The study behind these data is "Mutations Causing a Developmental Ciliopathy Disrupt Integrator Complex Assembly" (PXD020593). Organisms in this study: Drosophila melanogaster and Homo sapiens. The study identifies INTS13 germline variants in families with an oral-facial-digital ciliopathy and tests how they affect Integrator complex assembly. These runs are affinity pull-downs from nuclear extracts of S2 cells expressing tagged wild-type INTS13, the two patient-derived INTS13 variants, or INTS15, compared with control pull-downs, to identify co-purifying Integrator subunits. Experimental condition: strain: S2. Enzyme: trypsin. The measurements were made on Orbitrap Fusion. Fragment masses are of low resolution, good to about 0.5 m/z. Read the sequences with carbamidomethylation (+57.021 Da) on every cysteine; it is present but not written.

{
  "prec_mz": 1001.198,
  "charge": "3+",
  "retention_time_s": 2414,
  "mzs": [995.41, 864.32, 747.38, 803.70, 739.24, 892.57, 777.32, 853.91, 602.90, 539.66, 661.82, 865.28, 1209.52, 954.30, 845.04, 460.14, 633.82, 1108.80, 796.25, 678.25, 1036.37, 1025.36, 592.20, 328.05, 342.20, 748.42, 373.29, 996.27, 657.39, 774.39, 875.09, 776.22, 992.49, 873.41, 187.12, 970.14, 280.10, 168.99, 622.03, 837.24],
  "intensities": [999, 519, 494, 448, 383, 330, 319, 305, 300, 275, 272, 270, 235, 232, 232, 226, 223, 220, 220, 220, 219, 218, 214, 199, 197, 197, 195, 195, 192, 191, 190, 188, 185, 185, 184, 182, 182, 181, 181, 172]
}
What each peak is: 678.25 is y6; 777.32 is y7 +V; 864.32 is y8 +S; 995.41 is y9 +M; 1209.52 is y11 +TI; 747.38 is b13^2; 803.70 is b14^2 +L; 853.91 is b15^2 +V; 865.28 is y8 isotope; 996.27 is y9 isotope
Peptide: LHIQNPSFSQINNLVSTIMSVSTTTLR (confidence 90%)
PTMs: none; Chemical formula: C130H217N37O42S; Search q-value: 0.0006; Source protein: Tubulin gamma-1 chain (gammaTub23C, P23257); Species: Drosophila melanogaster; Observed mass: 3000.572 Da